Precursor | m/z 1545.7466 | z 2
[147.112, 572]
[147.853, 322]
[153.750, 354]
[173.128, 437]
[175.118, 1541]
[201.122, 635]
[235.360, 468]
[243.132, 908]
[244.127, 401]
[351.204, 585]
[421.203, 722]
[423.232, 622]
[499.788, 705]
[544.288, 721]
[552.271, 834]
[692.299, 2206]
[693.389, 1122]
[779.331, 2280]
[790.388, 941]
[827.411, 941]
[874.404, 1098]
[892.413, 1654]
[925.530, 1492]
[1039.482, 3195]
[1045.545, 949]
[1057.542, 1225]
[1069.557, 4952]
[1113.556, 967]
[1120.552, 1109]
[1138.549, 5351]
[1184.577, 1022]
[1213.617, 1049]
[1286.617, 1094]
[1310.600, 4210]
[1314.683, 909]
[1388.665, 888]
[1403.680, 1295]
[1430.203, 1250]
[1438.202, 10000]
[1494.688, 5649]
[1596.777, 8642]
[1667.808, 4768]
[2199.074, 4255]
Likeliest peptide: VDAGPDHSIFVGDLAPDVTDYLLQETFR
Confidence: strong
Runners-up: none
Share of listed intensity explained: 66%
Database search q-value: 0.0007
Ion assignments:
175.118 → y1
423.232 → y3
552.271 → y4
1069.557 → y8
1184.577 → y9
1596.777 → y13
1667.808 → y14
2199.074 → y19
692.299 → b7
779.331 → b8
892.413 → b9
1039.482 → b10
1138.549 → b11
1310.600 → b13
1494.688 → b15
1430.203 → y26-17^2
874.404 → b9-18
1120.552 → b11-18
173.128 → internal-SI-28
201.122 → internal-SI

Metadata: Species of origin: Arabidopsis thaliana. Sample details: strain: PSB-D; material: cell suspension culture. Enzyme: trypsin. Acquisition instrument: Q Exactive.